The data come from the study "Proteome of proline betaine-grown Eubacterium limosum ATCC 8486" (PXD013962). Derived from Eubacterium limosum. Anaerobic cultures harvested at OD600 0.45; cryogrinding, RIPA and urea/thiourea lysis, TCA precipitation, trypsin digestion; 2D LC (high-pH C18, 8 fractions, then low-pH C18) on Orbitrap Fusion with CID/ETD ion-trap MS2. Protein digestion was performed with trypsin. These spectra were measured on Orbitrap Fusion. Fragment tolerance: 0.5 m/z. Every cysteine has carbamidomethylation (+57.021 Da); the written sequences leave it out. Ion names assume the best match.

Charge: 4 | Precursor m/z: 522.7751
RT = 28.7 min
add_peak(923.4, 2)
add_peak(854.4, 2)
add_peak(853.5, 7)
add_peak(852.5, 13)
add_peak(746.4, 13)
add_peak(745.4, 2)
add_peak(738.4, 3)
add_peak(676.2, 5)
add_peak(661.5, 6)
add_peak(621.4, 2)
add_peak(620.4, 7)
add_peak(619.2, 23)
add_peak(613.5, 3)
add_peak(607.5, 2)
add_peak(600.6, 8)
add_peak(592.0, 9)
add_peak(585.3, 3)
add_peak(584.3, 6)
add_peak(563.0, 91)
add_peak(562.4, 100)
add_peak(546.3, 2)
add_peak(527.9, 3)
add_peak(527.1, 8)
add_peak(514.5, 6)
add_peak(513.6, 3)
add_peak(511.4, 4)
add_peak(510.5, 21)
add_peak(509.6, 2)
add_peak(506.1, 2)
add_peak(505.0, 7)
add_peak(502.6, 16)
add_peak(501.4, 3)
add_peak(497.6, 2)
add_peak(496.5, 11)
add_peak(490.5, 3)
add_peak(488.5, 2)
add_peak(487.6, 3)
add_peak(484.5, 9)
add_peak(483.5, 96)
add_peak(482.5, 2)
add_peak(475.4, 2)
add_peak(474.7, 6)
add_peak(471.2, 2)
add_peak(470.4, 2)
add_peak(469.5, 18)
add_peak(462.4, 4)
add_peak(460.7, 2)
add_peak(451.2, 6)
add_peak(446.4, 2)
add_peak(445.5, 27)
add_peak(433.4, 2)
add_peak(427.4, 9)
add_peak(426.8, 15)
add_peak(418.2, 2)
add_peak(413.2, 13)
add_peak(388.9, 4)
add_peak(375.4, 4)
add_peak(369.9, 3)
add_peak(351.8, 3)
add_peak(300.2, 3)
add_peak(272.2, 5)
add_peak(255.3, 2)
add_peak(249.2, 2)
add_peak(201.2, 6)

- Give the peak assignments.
  413.2 y10+++, 426.8 b8++, 445.5 y7++ or y11-NH3+++, 483.5 b9++, 502.6 y13+++, 562.4 y9++, 584.3 b5, 585.3 b5 iso1, 619.2 y10++, 738.4 b7, 852.5 b8, 853.5 b8 iso1

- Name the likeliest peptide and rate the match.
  {"IHFGEPGNIAYLRPNFSR": 0.99}

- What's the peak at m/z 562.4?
  m/z 562.4 = y9++; the last 9 residues (AYLRPNFSR), charge 2+.

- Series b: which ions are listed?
  b5, b7, b8 and b9.

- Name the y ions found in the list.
  y9, y10 and y13.